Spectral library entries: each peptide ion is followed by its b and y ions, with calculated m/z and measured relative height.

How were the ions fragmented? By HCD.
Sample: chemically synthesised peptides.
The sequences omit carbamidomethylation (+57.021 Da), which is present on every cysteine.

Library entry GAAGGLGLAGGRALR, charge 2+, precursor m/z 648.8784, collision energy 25
(129.066,5) b2+, (175.119,100) y1+, (200.103,5) b3+, (257.124,5) b4+, (288.203,3) y2+, (314.146,10) b5+, (359.240,14) y3+, (427.230,21) b6+, (435.767,11) y9++, (484.251,9) b7+,
(492.309,9) y10++, (549.331,21) y12++, (561.823,7) b14++, (584.849,26) y13++, (597.336,13) b8+, (629.384,11) y6+, (668.373,13) b9+, (700.421,17) y7+, (870.527,18) y9+, (938.517,5) b12+,
(1009.554,6) b13+, (1122.638,63) b14+

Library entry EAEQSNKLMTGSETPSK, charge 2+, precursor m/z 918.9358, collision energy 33
(147.113,12) y1+, (201.087,6) b2+, (234.145,14) y2+, (330.130,8) b3+, (331.198,100) y3+, (432.245,27) y4+, (458.188,5) b4+, (545.220,5) b5+, (561.288,4) y5+, (648.320,6) y6+,
(659.263,3) b6+, (690.345,3) y13++, (705.341,16) y7+, (754.375,9) y14++, (787.358,5) b7+, (806.389,26) y8+, (818.896,10) y15++, (854.415,8) y16++, (900.442,16) b8+, (937.430,32) y9+,
(1031.483,10) b9+, (1050.514,29) y10+, (1132.530,3) b10+, (1178.609,12) y11+, (1292.651,9) y12+, (1379.683,12) y13+, (1405.626,3) b13+, (1506.674,5) b14+

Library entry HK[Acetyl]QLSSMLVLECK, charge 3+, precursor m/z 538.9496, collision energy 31
(147.113,14) y1+, (307.143,57) y2+, (308.172,16) b2+, (318.677,5) b5++, (324.673,3) y5++, (436.230,14) b3+, (549.270,81) y4+, (636.346,10) b5+, (648.339,100) y5+, (723.378,42) b6+,
(761.423,52) y6+, (854.419,59) b7+, (892.463,10) y7+, (967.503,33) b8+, (979.495,5) y8+, (1066.571,4) b9+

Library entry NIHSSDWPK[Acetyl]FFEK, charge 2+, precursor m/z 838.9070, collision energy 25
(147.113,9) y1+, (228.134,3) b2+, (276.155,4) y2+, (365.193,28) b3+, (423.224,9) y3+, (452.225,5) b4+, (570.292,7) y4+, (654.284,15) b6+, (725.344,100) y11++, (781.886,8) y12++,
(837.451,26) y6+, (840.363,15) b7+, (1023.530,18) y7+, (1138.557,4) y8+, (1225.589,16) y9+, (1254.590,10) b10+, (1312.621,36) y10+, (1401.659,3) b11+, (1449.680,10) y11+

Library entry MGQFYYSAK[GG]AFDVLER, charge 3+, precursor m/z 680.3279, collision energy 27
(175.119,12) y1+, (189.069,13) b2+, (304.162,9) y2+, (317.128,47) b3+, (389.708,3) y6++, (417.246,24) y3+, (464.196,14) b4+, (516.314,30) y4+, (546.296,33) y8++, (581.814,18) y9++,
(625.330,29) y10++, (627.260,11) b5+, (631.341,60) y5+, (706.862,41) y11++, (778.409,81) y6+, (788.394,40) y12++, (790.323,8) b6+, (849.446,100) y7+, (861.928,44) y13++, (877.355,2) b7+,
(925.957,8) y14++, (948.392,5) b8+, (954.468,45) y15++, (1091.584,21) y8+, (1162.621,11) y9+, (1190.530,3) b9+, (1249.654,20) y10+, (1261.567,3) b10+, (1412.717,9) y11+, (1575.780,3) y12+

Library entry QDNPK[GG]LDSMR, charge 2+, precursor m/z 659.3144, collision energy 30
(175.119,14) y1+, (244.093,19) b2+, (358.136,10) b3+, (393.191,33) y3+, (455.188,6) b4+, (480.750,100) y7++, (508.218,41) y4+, (537.772,14) y8++, (621.302,55) y5+, (863.440,10) y6+,
(960.493,57) y7+, (1074.536,25) y8+

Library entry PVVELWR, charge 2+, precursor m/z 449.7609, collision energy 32
(175.119,14) y1+, (197.128,35) b2+, (296.197,3) b3+, (361.198,4) y2+, (425.239,2) b4+, (474.282,16) y3+, (603.325,28) y4+, (702.393,100) y5+, (801.462,39) y6+

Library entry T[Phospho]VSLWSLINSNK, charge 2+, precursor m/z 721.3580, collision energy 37
(147.113,12) y1+, (261.156,24) y2+, (281.090,15) b2+, (348.188,38) y3+, (368.122,6) b3+, (462.231,77) y4+, (575.315,37) y5+, (688.399,22) y6+, (775.431,95) y7+, (961.510,100) y8+,
(1074.594,15) y9+, (1161.626,21) y10+